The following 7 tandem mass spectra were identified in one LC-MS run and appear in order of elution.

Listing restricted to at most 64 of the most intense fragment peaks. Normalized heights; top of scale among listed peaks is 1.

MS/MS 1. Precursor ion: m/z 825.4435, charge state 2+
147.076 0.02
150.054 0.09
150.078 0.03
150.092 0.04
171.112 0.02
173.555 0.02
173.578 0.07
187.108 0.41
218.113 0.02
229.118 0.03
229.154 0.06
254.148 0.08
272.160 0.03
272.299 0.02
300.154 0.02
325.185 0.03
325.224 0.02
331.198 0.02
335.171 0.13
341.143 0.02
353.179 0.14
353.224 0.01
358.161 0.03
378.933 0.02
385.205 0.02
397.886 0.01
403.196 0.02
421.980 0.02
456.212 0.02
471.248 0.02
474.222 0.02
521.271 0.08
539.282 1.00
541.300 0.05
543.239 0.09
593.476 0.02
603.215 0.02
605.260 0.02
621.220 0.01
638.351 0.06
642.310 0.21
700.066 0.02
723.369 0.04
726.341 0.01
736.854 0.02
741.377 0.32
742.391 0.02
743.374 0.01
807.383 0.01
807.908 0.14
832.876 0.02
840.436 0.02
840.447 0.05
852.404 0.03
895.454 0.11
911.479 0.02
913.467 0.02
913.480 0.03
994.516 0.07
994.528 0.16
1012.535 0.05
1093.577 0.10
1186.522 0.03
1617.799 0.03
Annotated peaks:
187.11 y2
385.21 y4
539.28 y6
638.35 y7
171.11 b2
272.16 b3
913.47 b10
1012.54 b11
521.27 y6-H2O
254.15 b3-H2O
353.22 b4-H2O
895.45 b10-H2O
994.52 b11-H2O
1093.58 b12-H2O
229.12 internal EV
325.19 internal VPAG
353.18 internal PGPT
543.24 internal PAGSTE
Match: VATVPAGSTEVVPGPTPA
Certainty: 90%
Calculated mass: 1648.8672 Da
Precursor error: +3.2 ppm
Observed mass: 1648.872 Da
Peptide ends: one end was not made by the enzyme

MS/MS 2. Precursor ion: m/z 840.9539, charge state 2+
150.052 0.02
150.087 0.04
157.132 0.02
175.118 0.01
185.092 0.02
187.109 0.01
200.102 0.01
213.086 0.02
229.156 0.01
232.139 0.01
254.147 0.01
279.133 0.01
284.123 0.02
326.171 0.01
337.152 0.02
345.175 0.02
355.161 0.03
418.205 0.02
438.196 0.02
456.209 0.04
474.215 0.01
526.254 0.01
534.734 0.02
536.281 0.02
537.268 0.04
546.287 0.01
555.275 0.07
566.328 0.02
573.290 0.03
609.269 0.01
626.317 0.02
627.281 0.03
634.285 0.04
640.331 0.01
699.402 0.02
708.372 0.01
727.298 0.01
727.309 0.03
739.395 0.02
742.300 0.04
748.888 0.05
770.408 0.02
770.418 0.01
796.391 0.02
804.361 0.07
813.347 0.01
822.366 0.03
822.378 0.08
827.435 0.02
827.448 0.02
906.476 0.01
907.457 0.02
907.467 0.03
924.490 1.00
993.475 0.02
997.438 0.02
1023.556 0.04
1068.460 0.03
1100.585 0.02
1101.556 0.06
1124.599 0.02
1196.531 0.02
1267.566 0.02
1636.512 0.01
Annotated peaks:
770.42 y7
827.44 y8
924.49 y9
1023.56 y10
1124.60 y11
748.89 y15^2+
907.47 y9-NH3
640.33 b7-H2O
739.40 b8-H2O
157.13 a2
185.09 internal PS
474.22 internal PSSTT
536.28 internal PGPGQV
573.29 internal PSSTTV
Match: ALPSSTTVPGPGQVQNK
Certainty: 90%
Calculated mass: 1679.8842 Da
Precursor error: +5.4 ppm
Observed mass: 1679.893 Da
Peptide ends: one end was not made by the enzyme

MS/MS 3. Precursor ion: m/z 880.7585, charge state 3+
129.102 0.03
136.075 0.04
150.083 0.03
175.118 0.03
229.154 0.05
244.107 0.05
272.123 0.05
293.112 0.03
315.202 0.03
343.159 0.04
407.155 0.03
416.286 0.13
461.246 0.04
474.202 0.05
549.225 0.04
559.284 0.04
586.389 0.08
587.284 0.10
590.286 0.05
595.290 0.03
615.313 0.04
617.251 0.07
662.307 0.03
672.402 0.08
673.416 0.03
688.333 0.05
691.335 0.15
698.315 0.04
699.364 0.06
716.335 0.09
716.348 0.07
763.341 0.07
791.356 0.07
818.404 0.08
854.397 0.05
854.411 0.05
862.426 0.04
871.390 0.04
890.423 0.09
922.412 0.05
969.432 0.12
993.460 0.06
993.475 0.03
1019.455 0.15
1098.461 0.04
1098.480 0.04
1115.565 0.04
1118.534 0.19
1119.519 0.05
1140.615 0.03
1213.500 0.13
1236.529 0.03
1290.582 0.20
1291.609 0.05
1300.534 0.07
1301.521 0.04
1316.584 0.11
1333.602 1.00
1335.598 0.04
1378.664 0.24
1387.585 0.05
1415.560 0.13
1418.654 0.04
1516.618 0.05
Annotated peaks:
315.20 y3
615.31 y6
716.35 y7
993.46 y9
1236.53 y11
1333.60 y12
293.11 b2
407.16 b3
922.41 b8
129.10 y1-H2O
1316.58 y12-NH3
1118.53 b10-H2O
1119.52 b10-NH3
136.08 imm. Y
Match: YENITATEITAVPNENYTGNEPAK at M+1
Certainty: 90%
Calculated mass: 2638.2399 Da
Observed mass: 2639.254 Da (M+1 peak)

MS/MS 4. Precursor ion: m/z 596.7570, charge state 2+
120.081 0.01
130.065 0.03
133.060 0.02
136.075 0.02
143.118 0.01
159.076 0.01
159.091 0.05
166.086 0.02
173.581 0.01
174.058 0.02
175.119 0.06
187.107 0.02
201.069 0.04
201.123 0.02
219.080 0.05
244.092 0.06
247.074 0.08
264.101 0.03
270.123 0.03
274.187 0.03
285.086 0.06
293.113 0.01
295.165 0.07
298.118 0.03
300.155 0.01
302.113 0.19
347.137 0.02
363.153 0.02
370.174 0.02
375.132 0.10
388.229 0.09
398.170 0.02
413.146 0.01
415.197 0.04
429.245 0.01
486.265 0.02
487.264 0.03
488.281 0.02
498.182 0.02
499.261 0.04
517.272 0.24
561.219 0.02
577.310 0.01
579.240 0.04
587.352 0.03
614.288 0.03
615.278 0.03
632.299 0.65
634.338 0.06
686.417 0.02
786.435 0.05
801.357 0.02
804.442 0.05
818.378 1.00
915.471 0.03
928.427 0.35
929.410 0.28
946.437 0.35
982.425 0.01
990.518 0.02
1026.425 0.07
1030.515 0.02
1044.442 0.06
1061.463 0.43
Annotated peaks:
175.12 y1
274.19 y2
388.23 y3
517.27 y4
632.30 y5
818.38 y6
946.44 y7
1061.46 y8
247.07 b2
375.13 b3
499.26 y4-H2O
614.29 y5-H2O
615.28 y5-NH3
801.36 y6-NH3
928.43 y7-H2O
929.41 y7-NH3
1044.44 y8-NH3
219.08 a2
347.14 a3
244.09 internal DQ
302.11 internal WD
159.09 imm. W
Match: MDQWDENVR
Certainty: 99%
Calculated mass: 1191.4979 Da
Precursor error: +1.3 ppm
Observed mass: 1191.499 Da
Peptide ends: one end was not made by the enzyme

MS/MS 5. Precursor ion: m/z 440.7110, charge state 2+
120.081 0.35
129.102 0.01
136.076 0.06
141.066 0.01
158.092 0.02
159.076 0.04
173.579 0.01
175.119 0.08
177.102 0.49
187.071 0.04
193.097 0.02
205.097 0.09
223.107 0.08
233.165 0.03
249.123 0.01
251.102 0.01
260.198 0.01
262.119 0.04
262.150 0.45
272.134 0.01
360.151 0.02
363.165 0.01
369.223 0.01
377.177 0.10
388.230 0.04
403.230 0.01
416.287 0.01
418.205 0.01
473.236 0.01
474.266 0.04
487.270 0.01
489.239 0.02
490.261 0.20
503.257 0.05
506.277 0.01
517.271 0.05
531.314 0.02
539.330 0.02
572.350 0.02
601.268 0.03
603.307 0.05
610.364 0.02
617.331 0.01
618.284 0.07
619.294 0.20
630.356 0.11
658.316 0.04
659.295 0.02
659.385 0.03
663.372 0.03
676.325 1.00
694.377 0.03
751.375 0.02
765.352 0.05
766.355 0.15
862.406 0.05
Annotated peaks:
175.12 y1
262.15 y2
377.18 y3
490.26 y4
676.33 y6
205.10 b2
262.12 b3
158.09 y1-NH3
360.15 y3-NH3
473.24 y4-NH3
658.32 y6-H2O
659.30 y6-NH3
177.10 a2
159.08 internal GE-CO
187.07 internal GE
120.08 imm. F
Match: GFGEIDSR
Certainty: 99%
Calculated mass: 879.4086 Da
Precursor error: -1.4 ppm
Observed mass: 879.407 Da
Peptide ends: one end was not made by the enzyme

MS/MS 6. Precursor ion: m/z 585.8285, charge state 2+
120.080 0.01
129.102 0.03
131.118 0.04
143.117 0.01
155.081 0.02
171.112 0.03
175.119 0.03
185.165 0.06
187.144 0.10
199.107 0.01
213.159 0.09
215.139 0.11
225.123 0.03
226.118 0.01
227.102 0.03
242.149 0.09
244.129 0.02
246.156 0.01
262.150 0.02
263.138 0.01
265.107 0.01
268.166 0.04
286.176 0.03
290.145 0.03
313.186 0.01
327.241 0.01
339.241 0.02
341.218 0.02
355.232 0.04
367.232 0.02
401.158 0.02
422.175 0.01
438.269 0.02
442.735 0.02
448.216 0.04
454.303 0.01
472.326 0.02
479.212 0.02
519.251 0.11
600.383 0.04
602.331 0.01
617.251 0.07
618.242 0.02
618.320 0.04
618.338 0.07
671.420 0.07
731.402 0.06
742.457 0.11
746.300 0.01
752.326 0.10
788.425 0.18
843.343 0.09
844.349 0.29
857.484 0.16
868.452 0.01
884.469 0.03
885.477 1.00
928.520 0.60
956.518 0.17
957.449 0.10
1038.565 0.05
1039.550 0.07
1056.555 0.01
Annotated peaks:
175.12 y1
262.15 y2
448.22 y4
519.25 y5
618.32 y6
731.40 y7
788.43 y8
885.48 y9
956.52 y10
215.14 b2
286.18 b3
868.45 y9-NH3
268.17 b3-H2O
187.14 a2
143.12 internal GL-CO
155.08 internal PG
171.11 internal GL
185.17 internal LV-CO
213.16 internal LV
226.12 internal APG
341.22 internal GLVA
367.23 internal PGLV
438.27 internal PGLVA
Match: TLAPGLVAGESR
Certainty: 99%
Calculated mass: 1169.6404 Da
Precursor error: +1.7 ppm
Observed mass: 1169.642 Da
Peptide ends: one end was not made by the enzyme

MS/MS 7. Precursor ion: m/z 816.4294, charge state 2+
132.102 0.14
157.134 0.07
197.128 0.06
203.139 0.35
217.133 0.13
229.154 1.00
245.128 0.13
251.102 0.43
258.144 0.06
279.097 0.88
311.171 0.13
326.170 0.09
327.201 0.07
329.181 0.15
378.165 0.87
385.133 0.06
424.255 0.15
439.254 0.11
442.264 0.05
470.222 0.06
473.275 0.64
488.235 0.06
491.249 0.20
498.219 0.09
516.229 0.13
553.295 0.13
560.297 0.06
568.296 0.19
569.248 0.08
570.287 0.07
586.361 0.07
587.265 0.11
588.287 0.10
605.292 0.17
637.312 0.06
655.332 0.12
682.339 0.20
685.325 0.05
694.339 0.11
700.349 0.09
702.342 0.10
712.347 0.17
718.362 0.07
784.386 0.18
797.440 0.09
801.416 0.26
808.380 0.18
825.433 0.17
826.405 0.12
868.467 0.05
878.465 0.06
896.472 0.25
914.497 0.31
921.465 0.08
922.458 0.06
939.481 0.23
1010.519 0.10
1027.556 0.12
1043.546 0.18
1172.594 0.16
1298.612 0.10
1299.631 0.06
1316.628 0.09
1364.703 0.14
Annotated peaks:
132.10 y1
203.14 y2
718.36 y7
1027.56 y10
279.10 b2
378.17 b3
491.25 b4
605.29 b5
702.34 b6
801.42 b7
914.50 b8
1043.55 b9
1172.59 b10
1316.63 b12
442.26 y5-H2O
700.35 y7-H2O
685.33 b6-NH3
784.39 b7-NH3
1298.61 b12-H2O
251.10 a2
197.13 internal PV
258.14 internal SGL
311.17 internal NPV
327.20 internal VIN
329.18 internal SGLA
424.26 internal VINP
439.25 internal PVIE
568.30 internal PVIEE
655.33 internal PVIEES
Match: DYVINPVIEESGLAL
Certainty: 99%
Calculated mass: 1630.8454 Da
Precursor error: -0.7 ppm
Observed mass: 1630.844 Da
Peptide ends: one end was not made by the enzyme

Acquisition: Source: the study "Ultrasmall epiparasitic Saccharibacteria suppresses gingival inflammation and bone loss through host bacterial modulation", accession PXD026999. Sampled organism(s): Schaalia odontolytica. The study asks how association with the ultrasmall epibiont Saccharibacteria (TM7) changes its host bacterium Schaalia odontolytica XH001 and its ability to induce periodontal inflammation. Cell wall proteomes of XH001 cultures with and without the TM7 epibiont (5 biological replicates each) were compared by nanoLC-MS/MS. Protein digestion was performed with trypsin. Measurements were performed with Orbitrap Fusion as the instrument.